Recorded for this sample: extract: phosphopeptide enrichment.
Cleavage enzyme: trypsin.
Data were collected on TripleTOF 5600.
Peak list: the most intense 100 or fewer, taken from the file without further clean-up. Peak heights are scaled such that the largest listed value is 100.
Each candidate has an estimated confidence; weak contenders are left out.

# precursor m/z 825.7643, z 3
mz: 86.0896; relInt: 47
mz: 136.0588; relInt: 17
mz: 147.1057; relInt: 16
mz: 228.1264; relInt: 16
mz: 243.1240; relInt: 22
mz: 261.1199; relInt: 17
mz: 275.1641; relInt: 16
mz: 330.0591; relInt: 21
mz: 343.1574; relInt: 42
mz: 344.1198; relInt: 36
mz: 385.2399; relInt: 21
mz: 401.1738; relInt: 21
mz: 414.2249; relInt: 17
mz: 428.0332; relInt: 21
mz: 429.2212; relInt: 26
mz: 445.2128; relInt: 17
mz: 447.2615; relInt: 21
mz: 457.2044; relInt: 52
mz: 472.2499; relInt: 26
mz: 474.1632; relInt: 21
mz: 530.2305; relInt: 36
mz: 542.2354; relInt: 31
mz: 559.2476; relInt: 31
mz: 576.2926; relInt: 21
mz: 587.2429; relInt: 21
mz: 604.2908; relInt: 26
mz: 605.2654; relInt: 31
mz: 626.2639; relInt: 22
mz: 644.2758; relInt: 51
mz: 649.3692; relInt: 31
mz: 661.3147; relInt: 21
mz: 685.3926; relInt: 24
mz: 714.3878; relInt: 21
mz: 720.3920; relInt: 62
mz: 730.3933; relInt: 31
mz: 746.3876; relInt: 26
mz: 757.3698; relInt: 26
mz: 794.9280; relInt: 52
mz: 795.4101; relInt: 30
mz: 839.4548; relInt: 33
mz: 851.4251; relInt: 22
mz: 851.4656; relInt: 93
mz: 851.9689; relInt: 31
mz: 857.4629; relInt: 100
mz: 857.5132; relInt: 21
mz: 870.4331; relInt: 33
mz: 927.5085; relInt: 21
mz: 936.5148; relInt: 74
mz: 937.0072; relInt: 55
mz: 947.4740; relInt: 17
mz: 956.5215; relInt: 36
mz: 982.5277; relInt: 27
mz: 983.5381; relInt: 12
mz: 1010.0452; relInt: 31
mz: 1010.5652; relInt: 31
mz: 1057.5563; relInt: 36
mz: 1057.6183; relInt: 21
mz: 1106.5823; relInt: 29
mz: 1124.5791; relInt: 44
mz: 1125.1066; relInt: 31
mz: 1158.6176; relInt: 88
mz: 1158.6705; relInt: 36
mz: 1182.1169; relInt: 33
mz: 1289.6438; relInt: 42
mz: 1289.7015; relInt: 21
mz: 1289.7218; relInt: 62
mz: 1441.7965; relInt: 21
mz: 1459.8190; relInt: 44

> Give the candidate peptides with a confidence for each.
INDNFGIIEGLMTTVHATTATQK (almost certain)

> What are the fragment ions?
b(3) at 343.1574; int NDN at 344.1198; y(8) 2+ at 429.2212; y(4) at 447.2615; b(4) at 457.2044; b(5)-NH3 at 587.2429; b(6)-NH3 at 644.2758; y(7) at 720.3920; y(14) 2+ at 730.3933; b(7)-NH3 at 757.3698; y(8)-H2O at 839.4548; y(16) 2+ at 851.4656; y(16) 2+ isotope at 851.9689; y(8) at 857.4629; b(8)-NH3 at 870.4331; y(18)-H2O 2+ at 927.5085; y(18) 2+ at 936.5148; y(9) at 956.5215; y(19) 2+ at 1010.0452; y(10) at 1057.5563; y(21) 2+ at 1124.5791; y(11) at 1158.6176; y(12) at 1289.6438